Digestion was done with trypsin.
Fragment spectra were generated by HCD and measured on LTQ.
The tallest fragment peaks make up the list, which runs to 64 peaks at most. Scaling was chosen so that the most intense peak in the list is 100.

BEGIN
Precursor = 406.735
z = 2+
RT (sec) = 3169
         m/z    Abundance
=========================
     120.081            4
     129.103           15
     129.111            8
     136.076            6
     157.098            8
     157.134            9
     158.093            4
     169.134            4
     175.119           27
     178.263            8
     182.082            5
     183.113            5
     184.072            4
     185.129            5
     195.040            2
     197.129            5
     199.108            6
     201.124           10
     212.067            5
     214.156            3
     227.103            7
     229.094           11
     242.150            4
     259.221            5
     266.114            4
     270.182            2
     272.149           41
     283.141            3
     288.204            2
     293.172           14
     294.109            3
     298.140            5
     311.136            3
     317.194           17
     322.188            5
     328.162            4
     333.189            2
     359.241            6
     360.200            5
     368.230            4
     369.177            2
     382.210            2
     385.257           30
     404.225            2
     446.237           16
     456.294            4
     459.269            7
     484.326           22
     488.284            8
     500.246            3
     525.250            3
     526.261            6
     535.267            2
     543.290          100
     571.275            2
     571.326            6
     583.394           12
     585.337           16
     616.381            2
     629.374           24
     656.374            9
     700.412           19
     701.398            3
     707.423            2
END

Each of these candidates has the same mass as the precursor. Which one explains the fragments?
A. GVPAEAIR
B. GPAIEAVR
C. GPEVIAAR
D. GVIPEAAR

It's D: GVIPEAAR. Matches (b and y ions) = 6 for A, 1 for B, 2 for C and 8 for D.

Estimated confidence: confident, 98%
Explained peaks: 129.103 = a2; 157.098 = b2; 158.093 = y1-NH3; 175.119 = y1; 199.108 = internal PE-CO; 227.103 = internal PE; 270.182 = b3; 272.149 = y5^2; 298.140 = internal PEA; 317.194 = y3; 369.177 = internal PEAA; 446.237 = y4; 526.261 = y5-NH3; 543.290 = y5; 656.374 = y6
Probable second peptide in the scan: NNVVPLR [z=2] - 229.094 = b2; 288.204 = y2; 328.162 = b3; 385.257 = y3; 484.326 = y4; 583.394 = y5